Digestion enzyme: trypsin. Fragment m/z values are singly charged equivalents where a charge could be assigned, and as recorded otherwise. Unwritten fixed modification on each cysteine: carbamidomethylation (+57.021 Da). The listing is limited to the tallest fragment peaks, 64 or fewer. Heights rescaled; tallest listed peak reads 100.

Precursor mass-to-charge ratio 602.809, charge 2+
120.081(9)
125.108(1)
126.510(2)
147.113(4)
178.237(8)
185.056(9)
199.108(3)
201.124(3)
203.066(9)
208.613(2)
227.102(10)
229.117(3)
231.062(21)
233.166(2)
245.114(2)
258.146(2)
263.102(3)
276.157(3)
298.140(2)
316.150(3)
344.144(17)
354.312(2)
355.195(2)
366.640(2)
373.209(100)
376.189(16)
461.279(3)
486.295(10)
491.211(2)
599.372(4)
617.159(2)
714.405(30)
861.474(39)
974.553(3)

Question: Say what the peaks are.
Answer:
147.11	y_1
276.16	y_2
373.21	y_3
486.30	y_4
599.37	y_5
714.41	y_6
861.47	y_7
974.55	y_8
231.06	b_2
344.14	b_3
491.21	b_4
258.15	y_2-H2O
355.20	y_3-H2O
203.07	a_2
316.15	a_3
199.11	int. PE-CO
201.12	int. DL-CO
227.10	int. PE
229.12	int. DL
263.10	int. FD
376.19	int. DLF
120.08	immonium F

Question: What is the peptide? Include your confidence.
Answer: DDLFDIIPEK
Posterior probability: 99%
Alternative assignments: none found

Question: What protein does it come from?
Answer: Density-regulated protein (LOC118268748, A0A2H1V3F2, Spodoptera frugiperda), residues 151 to 160 (not unique: other genes encoding it, 1).

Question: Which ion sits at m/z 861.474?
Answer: The peak at m/z 861.474 is y_7: the last 7 residues (FDIIPEK), charge 1+.